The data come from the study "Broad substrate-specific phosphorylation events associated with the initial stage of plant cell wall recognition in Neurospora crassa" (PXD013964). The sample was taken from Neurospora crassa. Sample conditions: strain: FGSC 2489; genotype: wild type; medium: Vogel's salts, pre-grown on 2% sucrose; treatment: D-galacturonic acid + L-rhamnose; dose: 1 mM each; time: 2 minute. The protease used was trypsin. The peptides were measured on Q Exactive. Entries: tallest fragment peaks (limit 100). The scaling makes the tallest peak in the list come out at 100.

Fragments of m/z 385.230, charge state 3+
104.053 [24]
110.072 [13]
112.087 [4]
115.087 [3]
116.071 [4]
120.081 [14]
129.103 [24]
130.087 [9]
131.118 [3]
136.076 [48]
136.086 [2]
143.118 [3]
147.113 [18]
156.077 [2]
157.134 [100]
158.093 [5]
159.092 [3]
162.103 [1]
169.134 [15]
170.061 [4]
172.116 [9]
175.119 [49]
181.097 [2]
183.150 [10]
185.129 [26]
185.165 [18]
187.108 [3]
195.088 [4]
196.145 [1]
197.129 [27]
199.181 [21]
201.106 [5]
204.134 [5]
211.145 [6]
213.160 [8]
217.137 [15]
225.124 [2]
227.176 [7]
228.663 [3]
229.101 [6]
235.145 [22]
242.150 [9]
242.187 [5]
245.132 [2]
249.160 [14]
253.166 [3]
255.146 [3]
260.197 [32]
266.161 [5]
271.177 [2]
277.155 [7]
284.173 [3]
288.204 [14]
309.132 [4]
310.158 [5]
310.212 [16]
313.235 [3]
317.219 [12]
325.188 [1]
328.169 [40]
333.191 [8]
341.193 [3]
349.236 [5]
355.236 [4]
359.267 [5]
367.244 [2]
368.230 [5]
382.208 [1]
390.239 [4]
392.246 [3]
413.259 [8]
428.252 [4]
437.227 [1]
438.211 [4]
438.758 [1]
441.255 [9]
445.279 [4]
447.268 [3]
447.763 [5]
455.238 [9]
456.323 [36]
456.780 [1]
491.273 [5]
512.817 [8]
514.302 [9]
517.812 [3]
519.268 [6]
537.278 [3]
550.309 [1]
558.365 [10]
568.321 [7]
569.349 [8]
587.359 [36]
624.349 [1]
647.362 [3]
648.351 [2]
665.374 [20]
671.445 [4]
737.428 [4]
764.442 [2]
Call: LLYVPLNGHK, high, 99%
Elemental formula: C55H88N14O13
Monoisotopic mass: 1152.6655 Da
Matched intensity: 21%
From protein: Fso1 (so, Q7SDK1)
Organism: Neurospora crassa
Neutral mass: 1152.668 Da
Stretches of unproven order: none
Fragment ions: H immonium (110.072) | y1-H2O (129.103) | y1-NH3 (130.087) | Y immonium (136.076) | y1 (147.113) | a2 (199.181) | b2 (227.176) | y2-H2O (266.161) | y2 (284.173) | y6^2 (333.191) | y3 (341.193) | b3 (390.239) | y4-H2O (437.227) | y4-NH3 (438.211) | y4 (455.238) | y5 (568.321) | y6-NH3 (648.351) | y6 (665.374) | y7 (764.442)